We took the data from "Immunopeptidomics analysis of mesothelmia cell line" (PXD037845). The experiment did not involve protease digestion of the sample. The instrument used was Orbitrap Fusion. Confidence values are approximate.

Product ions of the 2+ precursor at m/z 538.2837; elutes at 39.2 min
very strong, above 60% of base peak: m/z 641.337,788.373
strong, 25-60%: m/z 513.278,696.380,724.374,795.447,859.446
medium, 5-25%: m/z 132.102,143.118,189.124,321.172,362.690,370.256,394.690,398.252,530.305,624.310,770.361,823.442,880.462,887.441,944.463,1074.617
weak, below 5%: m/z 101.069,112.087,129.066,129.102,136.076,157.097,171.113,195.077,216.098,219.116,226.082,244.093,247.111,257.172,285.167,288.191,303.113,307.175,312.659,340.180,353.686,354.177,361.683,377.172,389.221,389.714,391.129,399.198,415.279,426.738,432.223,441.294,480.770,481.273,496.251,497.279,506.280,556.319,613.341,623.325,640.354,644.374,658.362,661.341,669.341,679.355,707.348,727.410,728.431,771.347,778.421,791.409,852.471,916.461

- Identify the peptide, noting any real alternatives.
  RQIDQM[Oxidation]VGL, secure

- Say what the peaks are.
  132.102  y1
189.124  y2
288.191  y3
285.167  b2
398.252  b3
513.278  b4
641.337  b5
321.172  b5++
788.373  b6
394.690  b6++
887.441  b7
944.463  b8
171.113  y2-H2O
496.251  b4-NH3
623.325  b5-H2O
624.310  b5-NH3
312.659  b5-NH3++
724.374  b6-CH4SO
770.361  b6-H2O
771.347  b6-NH3
823.442  b7-CH4SO
880.462  b8-CH4SO
257.172  a2
370.256  a3
613.341  a5
859.446  a7
916.461  a8
506.280  precursor-CH4SO++
129.102  internal VG-CO
157.097  internal VG
216.098  internal DQ-CO
219.116  internal M[Oxidation]V-CO
244.093  internal DQ
247.111  internal M[Oxidation]V
391.129  internal DQM[Oxidation]
101.069  Q immonium
112.087  R-NH3 immonium

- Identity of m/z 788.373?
  m/z 788.373 corresponds to b6, i.e. the first 6 residues (RQIDQM), charge 1+.